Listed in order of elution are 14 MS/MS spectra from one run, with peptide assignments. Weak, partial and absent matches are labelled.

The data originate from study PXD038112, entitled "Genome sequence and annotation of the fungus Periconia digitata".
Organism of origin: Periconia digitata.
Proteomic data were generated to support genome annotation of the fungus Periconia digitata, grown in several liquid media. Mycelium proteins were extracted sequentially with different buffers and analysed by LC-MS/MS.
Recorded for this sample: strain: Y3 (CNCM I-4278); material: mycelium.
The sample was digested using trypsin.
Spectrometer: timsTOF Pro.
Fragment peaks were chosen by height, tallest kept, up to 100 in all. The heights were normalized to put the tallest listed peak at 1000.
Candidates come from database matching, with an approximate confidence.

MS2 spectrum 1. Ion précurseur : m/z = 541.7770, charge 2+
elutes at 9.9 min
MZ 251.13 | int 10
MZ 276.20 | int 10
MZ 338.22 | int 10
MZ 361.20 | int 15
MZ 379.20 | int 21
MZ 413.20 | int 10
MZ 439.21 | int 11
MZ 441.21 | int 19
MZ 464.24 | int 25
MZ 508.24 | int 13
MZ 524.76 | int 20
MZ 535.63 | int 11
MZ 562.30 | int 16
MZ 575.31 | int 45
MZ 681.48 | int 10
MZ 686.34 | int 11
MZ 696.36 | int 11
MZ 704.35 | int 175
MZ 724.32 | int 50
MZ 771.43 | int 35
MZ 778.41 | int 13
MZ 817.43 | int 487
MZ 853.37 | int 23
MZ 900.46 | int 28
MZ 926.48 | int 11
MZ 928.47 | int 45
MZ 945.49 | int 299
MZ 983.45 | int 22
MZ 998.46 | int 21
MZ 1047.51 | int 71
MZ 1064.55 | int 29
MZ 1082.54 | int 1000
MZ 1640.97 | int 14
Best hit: HQLESEIAR (almost certain, 99%)
Assigned peaks: 361.20 b3-H2O, 379.20 b3, 575.31 y5, 686.34 y6-H2O, 704.35 y6, 724.32 b6, 817.43 y7, 928.47 y8-NH3, 945.49 y8, 1082.54 parent

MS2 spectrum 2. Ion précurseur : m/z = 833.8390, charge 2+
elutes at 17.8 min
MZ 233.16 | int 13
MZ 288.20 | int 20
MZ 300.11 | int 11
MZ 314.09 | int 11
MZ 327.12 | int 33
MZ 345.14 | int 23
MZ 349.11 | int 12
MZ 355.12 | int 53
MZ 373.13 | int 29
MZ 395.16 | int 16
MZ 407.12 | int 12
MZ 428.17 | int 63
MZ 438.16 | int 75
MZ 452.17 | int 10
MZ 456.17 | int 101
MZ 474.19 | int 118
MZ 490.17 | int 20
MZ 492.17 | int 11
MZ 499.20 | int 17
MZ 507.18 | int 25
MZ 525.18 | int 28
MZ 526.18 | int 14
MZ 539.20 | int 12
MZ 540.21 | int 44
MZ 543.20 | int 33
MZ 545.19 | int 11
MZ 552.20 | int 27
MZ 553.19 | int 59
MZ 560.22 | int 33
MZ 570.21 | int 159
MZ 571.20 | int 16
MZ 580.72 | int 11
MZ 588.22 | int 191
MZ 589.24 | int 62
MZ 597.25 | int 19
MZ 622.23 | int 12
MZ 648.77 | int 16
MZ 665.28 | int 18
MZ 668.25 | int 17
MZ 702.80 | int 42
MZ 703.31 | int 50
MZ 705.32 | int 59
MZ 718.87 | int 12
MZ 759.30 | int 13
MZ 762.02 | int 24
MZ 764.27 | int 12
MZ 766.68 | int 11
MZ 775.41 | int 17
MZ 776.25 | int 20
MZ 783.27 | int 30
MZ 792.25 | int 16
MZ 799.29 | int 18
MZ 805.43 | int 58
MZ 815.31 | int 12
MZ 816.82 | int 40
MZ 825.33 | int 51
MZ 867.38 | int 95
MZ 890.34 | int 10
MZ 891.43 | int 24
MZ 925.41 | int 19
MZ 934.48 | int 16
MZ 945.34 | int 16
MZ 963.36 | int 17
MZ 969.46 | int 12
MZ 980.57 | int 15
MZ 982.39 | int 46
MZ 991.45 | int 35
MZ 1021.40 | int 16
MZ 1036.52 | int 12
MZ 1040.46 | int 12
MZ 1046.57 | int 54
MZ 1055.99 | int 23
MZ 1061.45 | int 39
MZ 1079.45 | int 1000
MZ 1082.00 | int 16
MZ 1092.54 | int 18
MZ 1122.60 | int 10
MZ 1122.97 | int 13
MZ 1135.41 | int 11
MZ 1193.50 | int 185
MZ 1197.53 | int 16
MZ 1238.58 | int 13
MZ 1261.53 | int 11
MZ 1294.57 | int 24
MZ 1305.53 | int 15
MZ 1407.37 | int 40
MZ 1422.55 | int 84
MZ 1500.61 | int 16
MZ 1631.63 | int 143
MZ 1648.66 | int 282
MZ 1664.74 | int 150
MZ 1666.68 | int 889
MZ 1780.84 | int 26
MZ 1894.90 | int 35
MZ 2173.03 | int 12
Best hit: EDQTNPDYDDADLR (highly likely, 90%)
Assigned peaks: 288.20 y2, 327.12 int(NPD), 345.14 a3, 355.12 b3-H2O, 373.13 b3, 456.17 b4-H2O, 474.19 b4, 570.21 b5-H2O, 571.20 b5-NH3, 588.22 b5, 597.25 y10++, 668.25 b6-NH3, 702.80 y12-H2O++, 703.31 y12-NH3++, 783.27 b7-NH3, 825.33 parent-NH3++, 867.38 y7, 945.34 b8-H2O, 963.36 b8, 982.39 y8, 1061.45 y9-H2O, 1079.45 y9, 1193.50 y10, 1294.57 y11, 1666.68 parent

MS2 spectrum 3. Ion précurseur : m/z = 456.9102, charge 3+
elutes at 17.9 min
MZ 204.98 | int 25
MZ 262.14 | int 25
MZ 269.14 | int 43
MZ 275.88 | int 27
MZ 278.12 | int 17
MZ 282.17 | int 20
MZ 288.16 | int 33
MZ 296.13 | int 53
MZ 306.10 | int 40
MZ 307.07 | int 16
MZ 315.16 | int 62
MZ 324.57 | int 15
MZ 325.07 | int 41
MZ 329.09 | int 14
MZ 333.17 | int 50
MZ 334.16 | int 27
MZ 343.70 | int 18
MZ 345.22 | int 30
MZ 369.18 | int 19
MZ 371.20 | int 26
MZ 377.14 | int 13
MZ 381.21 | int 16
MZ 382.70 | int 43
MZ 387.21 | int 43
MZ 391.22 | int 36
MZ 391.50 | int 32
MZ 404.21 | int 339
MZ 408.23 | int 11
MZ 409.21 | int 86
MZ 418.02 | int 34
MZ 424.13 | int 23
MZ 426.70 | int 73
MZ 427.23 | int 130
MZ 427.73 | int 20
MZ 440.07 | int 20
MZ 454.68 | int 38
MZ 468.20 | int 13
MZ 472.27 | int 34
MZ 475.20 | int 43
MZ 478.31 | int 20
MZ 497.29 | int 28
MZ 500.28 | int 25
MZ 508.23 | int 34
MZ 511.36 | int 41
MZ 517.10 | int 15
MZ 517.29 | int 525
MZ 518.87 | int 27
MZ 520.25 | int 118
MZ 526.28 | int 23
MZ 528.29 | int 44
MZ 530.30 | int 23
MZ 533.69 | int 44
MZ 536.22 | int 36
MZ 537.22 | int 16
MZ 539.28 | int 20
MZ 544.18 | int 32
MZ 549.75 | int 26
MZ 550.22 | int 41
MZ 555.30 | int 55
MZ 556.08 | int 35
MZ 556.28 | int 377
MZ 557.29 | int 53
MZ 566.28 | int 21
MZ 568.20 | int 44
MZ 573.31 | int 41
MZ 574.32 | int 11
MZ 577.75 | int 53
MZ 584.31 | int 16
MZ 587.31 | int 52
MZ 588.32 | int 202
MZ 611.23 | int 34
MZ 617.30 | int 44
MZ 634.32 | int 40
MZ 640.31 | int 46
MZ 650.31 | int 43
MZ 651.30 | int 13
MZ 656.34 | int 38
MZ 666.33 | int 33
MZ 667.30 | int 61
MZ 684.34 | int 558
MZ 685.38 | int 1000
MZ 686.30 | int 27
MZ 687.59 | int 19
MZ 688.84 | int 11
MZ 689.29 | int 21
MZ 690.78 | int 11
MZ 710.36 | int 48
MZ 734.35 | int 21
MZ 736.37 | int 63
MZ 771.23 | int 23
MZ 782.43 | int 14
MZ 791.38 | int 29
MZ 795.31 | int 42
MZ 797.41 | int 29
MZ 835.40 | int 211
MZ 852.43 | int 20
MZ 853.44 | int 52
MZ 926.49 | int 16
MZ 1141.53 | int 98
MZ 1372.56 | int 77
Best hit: TGHIFQPALAADK (almost certain, 99%)
Assigned peaks: 262.14 y2, 278.12 b3-H2O, 296.13 b3, 315.16 y3-H2O, 333.17 y3, 334.16 b6-NH3++, 404.21 y4, 409.21 b4, 517.29 y5, 528.29 y10-H2O++, 539.28 int(PALAAD), 556.28 b5, 588.32 y6, 656.34 a6, 666.33 b6-H2O, 667.30 b6-NH3, 684.34 b6, 685.38 y7, 835.40 b8-NH3, 852.43 b8

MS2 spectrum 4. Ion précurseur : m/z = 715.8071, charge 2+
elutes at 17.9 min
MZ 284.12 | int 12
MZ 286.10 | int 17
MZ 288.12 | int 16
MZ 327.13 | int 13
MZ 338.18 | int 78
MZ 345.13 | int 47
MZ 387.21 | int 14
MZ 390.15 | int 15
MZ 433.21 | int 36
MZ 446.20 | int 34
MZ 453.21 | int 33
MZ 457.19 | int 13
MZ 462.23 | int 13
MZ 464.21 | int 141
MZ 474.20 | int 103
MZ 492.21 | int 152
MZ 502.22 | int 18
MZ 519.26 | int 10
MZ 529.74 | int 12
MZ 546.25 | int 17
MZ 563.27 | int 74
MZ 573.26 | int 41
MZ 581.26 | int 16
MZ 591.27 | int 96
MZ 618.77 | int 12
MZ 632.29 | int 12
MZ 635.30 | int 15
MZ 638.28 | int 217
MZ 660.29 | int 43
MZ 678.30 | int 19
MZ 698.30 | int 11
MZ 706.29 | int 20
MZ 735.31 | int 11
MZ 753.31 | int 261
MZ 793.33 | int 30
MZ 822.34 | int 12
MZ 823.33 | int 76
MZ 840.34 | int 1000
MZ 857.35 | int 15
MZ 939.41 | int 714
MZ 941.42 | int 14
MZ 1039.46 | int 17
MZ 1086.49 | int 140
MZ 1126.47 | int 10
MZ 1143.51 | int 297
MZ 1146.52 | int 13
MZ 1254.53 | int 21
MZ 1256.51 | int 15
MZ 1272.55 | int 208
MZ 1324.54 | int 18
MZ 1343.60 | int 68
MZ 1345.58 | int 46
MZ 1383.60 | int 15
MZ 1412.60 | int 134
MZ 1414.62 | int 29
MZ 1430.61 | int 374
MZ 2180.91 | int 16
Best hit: SAEGFVSDGQDYR (almost certain, 99%)
Assigned peaks: 288.12 b3, 327.13 b4-H2O, 338.18 y2, 345.13 b4, 433.21 int(EGFV), 453.21 y3, 464.21 a5, 474.20 b5-H2O, 492.21 b5, 573.26 b6-H2O, 581.26 y4, 591.27 b6, 638.28 y5, 660.29 b7-H2O, 678.30 b7, 735.31 y6-H2O, 753.31 y6, 793.33 b8, 822.34 y7-H2O, 823.33 y7-NH3, 840.34 y7, 939.41 y8, 1086.49 y9, 1126.47 y10-NH3, 1143.51 y10, 1254.53 y11-H2O, 1256.51 b12, 1272.55 y11, 1343.60 y12, 1430.61 parent

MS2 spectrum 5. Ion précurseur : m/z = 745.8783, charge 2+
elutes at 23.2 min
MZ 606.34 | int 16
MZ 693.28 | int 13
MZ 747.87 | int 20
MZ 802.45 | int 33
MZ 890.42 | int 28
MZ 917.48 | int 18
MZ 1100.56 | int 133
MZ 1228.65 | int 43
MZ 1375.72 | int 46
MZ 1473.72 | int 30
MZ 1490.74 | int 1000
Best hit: DFKPIGSLSAANDR (highly likely, 90%)
Assigned peaks: 890.42 y9, 1100.56 y11, 1228.65 y12, 1375.72 y13

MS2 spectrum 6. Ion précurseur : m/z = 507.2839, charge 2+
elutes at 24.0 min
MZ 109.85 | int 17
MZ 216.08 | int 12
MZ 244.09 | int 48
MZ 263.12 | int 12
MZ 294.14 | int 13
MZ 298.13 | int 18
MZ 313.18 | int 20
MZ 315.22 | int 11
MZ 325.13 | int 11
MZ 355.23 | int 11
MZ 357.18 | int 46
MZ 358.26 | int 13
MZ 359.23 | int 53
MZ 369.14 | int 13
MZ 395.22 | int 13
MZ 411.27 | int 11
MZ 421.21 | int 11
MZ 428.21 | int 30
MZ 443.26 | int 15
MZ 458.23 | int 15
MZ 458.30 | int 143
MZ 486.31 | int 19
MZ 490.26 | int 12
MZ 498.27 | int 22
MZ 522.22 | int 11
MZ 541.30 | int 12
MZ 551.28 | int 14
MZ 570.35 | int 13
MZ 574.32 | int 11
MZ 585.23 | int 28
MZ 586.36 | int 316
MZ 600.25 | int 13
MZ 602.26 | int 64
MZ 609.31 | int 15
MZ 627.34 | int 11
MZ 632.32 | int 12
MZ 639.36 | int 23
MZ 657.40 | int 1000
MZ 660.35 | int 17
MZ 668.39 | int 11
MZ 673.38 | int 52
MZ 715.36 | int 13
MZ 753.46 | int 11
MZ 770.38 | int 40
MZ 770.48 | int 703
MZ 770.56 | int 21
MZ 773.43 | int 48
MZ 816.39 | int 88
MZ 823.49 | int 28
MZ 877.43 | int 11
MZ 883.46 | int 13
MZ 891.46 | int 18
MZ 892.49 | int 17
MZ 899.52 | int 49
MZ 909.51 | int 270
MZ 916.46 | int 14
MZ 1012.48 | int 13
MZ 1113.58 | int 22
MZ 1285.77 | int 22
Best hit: NELAQVLAR (almost certain, 99%)
Assigned peaks: 244.09 b2, 313.18 int(LAQ), 357.18 b3, 359.23 y3, 428.21 b4, 458.30 y4, 586.36 y5, 657.40 y6, 753.46 y7-NH3, 770.48 y7, 899.52 y8

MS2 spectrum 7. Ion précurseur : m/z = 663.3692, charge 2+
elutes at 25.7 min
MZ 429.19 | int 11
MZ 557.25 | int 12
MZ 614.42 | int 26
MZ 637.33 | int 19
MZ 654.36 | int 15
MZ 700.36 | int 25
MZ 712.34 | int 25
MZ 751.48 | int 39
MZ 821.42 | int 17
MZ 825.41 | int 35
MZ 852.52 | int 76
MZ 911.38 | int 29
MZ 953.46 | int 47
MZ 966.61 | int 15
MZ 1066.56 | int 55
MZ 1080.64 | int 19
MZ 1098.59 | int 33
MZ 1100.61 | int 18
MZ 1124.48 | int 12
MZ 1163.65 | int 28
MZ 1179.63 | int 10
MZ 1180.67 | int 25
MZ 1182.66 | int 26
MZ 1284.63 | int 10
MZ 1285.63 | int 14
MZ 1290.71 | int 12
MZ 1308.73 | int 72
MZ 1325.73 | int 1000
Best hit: GSTDLTHIQIIK (almost certain, 99%)
Assigned peaks: 557.25 b6-H2O, 614.42 y5, 654.36 parent-H2O++, 751.48 y6, 825.41 b8, 852.52 y7, 953.46 b9, 1066.56 b10, 1080.64 y9, 1179.63 b11, 1325.73 parent

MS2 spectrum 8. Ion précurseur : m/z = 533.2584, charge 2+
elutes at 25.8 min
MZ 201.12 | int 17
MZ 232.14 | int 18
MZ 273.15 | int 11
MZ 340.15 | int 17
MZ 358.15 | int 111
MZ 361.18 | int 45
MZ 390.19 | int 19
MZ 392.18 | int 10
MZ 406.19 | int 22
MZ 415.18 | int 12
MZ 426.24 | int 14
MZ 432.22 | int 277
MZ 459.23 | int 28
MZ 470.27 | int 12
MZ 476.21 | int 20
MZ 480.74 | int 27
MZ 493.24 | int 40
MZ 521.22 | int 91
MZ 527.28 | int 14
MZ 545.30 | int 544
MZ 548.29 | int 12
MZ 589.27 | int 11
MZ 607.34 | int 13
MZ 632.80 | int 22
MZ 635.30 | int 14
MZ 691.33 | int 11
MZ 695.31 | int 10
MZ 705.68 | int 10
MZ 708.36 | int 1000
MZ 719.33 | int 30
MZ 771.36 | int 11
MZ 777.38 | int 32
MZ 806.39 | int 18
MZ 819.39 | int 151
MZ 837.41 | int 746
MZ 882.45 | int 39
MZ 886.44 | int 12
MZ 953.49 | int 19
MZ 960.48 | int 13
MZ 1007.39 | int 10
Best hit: DLEYLAEGR (almost certain, 99%)
Assigned peaks: 201.12 a2, 232.14 y2, 273.15 y5++, 358.15 b3, 361.18 y3, 406.19 int(LEY), 432.22 y4, 521.22 b4, 527.28 y5-H2O, 545.30 y5, 691.33 y6-NH3, 708.36 y6, 819.39 y7-H2O, 837.41 y7

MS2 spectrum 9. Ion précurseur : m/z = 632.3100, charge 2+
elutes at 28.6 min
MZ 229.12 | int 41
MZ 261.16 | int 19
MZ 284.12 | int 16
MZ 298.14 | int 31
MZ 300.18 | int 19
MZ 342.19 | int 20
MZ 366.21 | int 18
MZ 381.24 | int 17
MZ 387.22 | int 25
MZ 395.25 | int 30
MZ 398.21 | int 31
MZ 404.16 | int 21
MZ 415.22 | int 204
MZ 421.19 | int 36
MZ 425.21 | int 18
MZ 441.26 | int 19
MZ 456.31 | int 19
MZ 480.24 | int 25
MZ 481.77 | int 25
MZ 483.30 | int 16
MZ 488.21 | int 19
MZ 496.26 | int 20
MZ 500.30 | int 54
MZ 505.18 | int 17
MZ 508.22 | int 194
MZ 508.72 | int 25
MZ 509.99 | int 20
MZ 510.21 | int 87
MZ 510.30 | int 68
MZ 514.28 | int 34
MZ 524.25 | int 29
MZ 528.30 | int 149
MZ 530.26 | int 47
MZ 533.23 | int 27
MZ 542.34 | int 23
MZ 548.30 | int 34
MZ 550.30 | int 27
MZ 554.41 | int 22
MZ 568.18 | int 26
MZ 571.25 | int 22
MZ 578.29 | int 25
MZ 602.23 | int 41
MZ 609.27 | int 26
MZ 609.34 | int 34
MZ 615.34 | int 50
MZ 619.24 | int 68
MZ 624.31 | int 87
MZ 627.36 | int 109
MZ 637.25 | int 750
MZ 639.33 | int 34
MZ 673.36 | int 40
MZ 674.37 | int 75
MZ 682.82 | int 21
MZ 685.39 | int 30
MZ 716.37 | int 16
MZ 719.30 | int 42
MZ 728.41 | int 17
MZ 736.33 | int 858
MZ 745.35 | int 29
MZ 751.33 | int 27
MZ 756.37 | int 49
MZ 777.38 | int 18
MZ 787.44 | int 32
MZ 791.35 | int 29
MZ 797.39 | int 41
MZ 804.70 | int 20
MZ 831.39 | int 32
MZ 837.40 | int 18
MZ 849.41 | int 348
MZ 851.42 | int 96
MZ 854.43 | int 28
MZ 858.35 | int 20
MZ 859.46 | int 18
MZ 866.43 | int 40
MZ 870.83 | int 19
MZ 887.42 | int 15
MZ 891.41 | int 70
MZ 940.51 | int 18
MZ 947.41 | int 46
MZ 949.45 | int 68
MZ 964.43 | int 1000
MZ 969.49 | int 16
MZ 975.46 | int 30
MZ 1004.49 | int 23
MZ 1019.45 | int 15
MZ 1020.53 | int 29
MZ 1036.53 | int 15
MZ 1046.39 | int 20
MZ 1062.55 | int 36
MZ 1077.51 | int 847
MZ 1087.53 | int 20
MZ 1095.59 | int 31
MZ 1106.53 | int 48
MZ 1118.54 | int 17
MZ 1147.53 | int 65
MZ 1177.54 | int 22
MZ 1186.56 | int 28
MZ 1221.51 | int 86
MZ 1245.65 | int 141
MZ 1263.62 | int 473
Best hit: SVIDLVESC[Carbamidomethyl]NK (almost certain, 99%)
Assigned peaks: 229.12 int(ID), 261.16 y2, 387.22 a4, 404.16 y3-NH3, 415.22 b4, 421.19 y3, 425.21 y7++, 500.30 a5, 508.22 y4, 510.30 b5-H2O, 528.30 b5, 530.26 y9-H2O++, 619.24 y5-H2O, 637.25 y5, 719.30 y6-NH3, 736.33 y6, 831.39 y7-H2O, 849.41 y7, 947.41 y8-NH3, 964.43 y8, 1077.51 y9, 1263.62 parent

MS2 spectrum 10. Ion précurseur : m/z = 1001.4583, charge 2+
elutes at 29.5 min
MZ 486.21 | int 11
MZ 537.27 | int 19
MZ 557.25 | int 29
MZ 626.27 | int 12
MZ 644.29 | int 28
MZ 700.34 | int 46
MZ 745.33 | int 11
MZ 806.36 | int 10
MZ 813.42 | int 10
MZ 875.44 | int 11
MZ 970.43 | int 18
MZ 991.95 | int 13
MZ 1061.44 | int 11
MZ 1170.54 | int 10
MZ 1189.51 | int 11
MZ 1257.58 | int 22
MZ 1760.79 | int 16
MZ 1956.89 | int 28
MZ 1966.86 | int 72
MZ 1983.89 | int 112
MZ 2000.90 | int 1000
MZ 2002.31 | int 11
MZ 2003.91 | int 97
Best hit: GAIDEASTSDNQLYNTFR (highly likely, 90%)
Assigned peaks: 537.27 y4, 557.25 b6, 626.27 b7-H2O, 644.29 b7, 700.34 y5, 745.33 b8, 813.42 y6, 1061.44 b11, 1170.54 y9, 1189.51 b12, 1257.58 y10, 1760.79 y15

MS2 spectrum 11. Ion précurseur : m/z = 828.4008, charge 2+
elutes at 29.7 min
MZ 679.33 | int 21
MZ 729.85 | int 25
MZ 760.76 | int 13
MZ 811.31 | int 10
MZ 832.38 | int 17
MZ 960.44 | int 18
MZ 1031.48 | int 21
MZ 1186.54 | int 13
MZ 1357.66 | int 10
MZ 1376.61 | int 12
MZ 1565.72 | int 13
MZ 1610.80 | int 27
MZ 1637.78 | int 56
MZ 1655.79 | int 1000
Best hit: TPTPLDAGAEGDAWVR (about even, 60%)
Assigned peaks: 832.38 y7, 960.44 y9, 1031.48 y10, 1655.79 parent

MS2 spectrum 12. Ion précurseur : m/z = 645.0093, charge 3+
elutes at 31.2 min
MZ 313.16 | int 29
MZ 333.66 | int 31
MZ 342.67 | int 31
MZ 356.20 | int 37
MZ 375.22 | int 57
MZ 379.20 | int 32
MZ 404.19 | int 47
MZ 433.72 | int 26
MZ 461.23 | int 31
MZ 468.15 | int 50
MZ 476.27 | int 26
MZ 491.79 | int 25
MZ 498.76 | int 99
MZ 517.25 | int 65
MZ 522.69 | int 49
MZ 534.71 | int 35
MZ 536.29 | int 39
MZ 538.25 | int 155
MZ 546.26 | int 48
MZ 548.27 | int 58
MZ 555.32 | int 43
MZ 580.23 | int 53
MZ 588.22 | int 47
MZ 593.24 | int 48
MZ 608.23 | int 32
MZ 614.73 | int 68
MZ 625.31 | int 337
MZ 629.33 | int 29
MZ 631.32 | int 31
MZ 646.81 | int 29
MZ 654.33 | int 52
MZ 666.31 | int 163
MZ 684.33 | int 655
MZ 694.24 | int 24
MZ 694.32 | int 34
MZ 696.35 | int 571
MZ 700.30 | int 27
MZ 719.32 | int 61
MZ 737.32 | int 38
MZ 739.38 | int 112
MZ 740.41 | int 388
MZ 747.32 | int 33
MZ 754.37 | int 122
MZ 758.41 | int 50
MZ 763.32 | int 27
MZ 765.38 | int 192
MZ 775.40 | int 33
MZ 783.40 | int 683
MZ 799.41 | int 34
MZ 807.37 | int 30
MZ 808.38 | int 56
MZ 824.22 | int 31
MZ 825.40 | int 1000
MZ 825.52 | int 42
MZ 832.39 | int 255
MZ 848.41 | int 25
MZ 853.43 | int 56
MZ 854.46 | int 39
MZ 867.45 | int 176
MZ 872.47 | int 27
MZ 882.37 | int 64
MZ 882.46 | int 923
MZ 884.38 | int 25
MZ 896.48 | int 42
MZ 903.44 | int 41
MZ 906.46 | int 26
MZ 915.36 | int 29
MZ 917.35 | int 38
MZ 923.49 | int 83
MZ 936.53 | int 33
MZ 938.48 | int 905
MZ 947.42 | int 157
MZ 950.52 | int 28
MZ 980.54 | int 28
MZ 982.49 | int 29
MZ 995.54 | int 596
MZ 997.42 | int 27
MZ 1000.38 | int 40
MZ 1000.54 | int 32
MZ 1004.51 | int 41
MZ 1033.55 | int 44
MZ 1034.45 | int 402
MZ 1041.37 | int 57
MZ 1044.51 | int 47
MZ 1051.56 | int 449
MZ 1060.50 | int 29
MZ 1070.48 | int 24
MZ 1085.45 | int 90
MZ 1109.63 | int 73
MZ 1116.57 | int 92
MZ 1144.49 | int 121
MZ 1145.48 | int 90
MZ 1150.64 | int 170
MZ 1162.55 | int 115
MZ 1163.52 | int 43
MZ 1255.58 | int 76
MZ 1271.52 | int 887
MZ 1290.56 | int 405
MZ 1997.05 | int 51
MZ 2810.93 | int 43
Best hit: KPGAENSVVLLEAYSLDK (highly likely, 90%)
Assigned peaks: 313.16 y5++, 333.66 b7-H2O++, 342.67 b7++, 375.22 y3, 461.23 y8-NH3++, 625.31 y5, 666.31 b7-H2O, 684.33 b7, 696.35 y6, 765.38 b8-H2O, 783.40 b8, 808.38 y7-NH3, 825.40 y7, 882.46 b9, 938.48 y8, 995.54 b10, 1033.55 y9-H2O, 1051.56 y9, 1150.64 y10

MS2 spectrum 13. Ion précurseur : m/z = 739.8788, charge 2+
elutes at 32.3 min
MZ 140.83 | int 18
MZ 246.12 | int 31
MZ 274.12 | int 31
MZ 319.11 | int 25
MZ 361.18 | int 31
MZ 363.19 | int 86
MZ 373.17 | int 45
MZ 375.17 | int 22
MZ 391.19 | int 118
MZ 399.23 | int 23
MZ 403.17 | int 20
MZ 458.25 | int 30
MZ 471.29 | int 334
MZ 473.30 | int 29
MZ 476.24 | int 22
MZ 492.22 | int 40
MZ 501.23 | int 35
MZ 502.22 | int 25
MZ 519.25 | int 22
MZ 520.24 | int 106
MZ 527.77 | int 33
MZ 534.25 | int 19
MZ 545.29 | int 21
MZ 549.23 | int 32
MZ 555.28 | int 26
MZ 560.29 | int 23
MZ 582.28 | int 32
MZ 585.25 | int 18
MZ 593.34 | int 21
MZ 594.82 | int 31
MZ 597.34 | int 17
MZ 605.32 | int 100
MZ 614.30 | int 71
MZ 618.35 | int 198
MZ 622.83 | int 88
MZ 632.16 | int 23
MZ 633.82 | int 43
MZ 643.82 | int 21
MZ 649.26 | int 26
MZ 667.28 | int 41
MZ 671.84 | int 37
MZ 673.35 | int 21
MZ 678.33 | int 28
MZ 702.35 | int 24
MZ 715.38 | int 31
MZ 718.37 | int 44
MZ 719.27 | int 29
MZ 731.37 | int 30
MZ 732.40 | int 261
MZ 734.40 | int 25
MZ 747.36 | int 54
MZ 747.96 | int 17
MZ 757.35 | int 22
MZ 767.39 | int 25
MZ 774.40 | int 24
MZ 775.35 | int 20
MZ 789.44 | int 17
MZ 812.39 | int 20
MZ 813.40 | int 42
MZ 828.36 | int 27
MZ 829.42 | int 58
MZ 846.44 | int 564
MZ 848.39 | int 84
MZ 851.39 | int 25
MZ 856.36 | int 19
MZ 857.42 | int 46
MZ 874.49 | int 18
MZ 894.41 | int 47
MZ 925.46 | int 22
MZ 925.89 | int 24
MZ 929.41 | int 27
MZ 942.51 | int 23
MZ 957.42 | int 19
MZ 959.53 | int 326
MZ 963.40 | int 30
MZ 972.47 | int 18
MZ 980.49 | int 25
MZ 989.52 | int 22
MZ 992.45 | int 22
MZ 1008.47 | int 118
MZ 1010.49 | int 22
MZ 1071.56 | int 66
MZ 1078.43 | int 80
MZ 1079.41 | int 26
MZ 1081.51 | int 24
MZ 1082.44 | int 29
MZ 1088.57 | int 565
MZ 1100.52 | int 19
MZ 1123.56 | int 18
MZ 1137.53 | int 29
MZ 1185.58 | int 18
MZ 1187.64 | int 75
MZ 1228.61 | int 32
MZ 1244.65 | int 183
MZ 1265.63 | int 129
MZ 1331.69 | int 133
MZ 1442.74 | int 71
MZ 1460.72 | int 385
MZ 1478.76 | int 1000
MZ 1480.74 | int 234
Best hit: FSGVEINNFPNLK (almost certain, 99%)
Assigned peaks: 274.12 b3-H2O, 391.19 b4, 471.29 y4, 502.22 b5-H2O, 520.24 b5, 618.35 y5, 622.83 y11++, 715.38 y6-NH3, 731.37 parent-NH3++, 732.40 y6, 747.36 b7, 829.42 y7-NH3, 846.44 y7, 942.51 y8-NH3, 959.53 y8, 1008.47 b9, 1071.56 y9-NH3, 1088.57 y9, 1187.64 y10, 1244.65 y11, 1331.69 y12, 1478.76 parent

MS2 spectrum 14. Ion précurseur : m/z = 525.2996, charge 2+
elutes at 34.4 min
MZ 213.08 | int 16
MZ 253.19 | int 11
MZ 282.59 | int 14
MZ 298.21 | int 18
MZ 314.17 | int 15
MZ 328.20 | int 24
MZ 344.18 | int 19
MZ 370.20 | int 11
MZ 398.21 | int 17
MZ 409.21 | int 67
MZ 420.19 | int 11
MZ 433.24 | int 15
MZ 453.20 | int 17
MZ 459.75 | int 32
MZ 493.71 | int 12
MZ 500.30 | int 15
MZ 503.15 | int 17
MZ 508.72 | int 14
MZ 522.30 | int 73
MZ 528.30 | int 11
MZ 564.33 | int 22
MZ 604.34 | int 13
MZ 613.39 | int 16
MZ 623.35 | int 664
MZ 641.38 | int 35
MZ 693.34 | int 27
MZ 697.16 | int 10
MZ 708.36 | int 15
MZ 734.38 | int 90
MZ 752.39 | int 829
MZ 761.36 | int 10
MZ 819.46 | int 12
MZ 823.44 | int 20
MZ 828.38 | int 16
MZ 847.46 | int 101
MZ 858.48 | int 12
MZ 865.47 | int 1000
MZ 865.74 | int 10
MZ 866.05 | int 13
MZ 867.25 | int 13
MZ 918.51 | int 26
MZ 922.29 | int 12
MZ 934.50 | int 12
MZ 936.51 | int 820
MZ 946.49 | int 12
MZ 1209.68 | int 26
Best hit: IALETLFSR (almost certain, 99%)
Assigned peaks: 298.21 b3, 314.17 int(ALE), 409.21 y3, 433.24 y7++, 459.75 y8-H2O++, 500.30 a5, 522.30 y4, 528.30 b5, 623.35 y5, 641.38 b6, 734.38 y6-H2O, 752.39 y6, 847.46 y7-H2O, 865.47 y7, 918.51 y8-H2O, 936.51 y8